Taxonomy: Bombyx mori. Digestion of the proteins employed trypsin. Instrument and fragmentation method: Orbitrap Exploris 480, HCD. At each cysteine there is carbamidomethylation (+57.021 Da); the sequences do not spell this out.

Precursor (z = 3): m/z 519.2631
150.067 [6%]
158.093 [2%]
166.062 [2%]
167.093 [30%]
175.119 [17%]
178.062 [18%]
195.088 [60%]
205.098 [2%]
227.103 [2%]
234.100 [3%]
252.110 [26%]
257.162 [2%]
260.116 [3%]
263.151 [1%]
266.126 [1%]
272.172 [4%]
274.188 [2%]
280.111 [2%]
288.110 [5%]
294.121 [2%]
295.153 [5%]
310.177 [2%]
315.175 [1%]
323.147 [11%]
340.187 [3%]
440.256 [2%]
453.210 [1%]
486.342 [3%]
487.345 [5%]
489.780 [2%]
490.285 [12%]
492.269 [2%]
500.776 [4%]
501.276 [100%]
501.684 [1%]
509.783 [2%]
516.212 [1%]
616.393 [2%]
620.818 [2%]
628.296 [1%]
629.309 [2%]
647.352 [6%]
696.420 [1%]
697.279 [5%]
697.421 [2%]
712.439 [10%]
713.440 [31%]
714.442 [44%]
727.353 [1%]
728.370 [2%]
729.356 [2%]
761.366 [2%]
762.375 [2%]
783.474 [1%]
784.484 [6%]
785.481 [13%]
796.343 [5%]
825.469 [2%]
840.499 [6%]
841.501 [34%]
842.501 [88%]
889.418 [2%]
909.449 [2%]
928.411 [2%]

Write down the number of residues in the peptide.
A total of 13 residues.

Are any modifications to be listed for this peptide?
No, none to report.

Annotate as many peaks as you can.
175.119	y1
647.352	y5
620.818	y10 2+
453.210	b4
697.279	b6
796.343	b7
158.093	y1-NH3
501.276	y4-NH3
315.175	y5-H2O 2+
841.501	y7-H2O

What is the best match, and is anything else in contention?
DSLHEDVLETNKR - very high, 99%
Likely also present: GHGAPELVVR, 2+, precursor 517.79. Ions: b2 195.088, b3 252.110, y2 274.188, b4 323.147, y4 486.342, y6 712.439, y7 783.474, y8 840.499